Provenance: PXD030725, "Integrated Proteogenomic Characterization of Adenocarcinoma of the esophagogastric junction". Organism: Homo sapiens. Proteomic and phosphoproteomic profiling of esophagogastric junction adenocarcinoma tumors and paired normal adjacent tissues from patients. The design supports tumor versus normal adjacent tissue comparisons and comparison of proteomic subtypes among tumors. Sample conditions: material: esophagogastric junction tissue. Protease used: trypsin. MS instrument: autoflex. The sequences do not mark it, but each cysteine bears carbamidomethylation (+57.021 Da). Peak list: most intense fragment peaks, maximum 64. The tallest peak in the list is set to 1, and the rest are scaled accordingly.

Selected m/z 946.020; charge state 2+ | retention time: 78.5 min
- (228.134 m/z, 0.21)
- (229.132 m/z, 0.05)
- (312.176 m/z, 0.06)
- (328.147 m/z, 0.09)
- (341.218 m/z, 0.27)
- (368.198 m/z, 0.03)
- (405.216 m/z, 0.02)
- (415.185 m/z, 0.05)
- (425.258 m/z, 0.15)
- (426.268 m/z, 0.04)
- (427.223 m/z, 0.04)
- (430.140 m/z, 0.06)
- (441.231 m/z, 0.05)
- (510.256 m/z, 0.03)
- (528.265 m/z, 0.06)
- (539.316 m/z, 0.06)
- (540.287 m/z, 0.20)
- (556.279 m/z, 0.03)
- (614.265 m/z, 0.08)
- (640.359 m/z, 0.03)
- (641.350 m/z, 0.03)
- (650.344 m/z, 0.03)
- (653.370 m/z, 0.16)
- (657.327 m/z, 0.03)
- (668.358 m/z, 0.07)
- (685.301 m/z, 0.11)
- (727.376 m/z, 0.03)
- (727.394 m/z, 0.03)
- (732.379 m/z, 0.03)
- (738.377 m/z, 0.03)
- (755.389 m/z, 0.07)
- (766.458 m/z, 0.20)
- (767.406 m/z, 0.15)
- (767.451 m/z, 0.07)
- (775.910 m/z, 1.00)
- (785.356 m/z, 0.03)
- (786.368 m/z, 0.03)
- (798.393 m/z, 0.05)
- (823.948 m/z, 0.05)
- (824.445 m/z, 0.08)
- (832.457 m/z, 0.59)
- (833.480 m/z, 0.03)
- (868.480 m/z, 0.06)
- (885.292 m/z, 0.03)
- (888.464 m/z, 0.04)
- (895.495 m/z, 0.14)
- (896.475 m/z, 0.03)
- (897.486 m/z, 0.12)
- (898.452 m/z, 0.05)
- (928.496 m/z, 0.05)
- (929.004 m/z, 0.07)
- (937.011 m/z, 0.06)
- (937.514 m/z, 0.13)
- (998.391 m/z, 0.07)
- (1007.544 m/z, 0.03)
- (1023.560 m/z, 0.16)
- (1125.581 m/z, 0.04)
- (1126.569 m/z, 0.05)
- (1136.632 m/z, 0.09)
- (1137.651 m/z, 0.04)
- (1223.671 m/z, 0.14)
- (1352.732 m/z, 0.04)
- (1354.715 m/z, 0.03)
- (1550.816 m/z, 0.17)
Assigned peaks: {"228.134": "b2", "312.176": "y2", "341.218": "b3", "415.185": "int. P(ox)AET", "425.258": "y3", "528.265": "int. P(ox)AETL", "540.287": "y4", "653.370": "y5", "727.394": "a7", "738.377": "b7-NH3", "755.389": "b7", "766.458": "y6", "767.406": "y13-NH3^2", "775.910": "y13^2", "823.948": "y14-NH3^2", "824.445": "y14-NH3^2 13C", "832.457": "y14^2", "868.480": "b8", "895.495": "y7", "896.475": "y15^2", "937.011": "parent-H2O^2", "937.514": "parent-NH3^2", "1023.560": "y8", "1125.581": "b10", "1136.632": "y9", "1550.816": "y13"}
Candidate peptides:
#1 VQLP(ox)AETLQELLDLHR (moderate)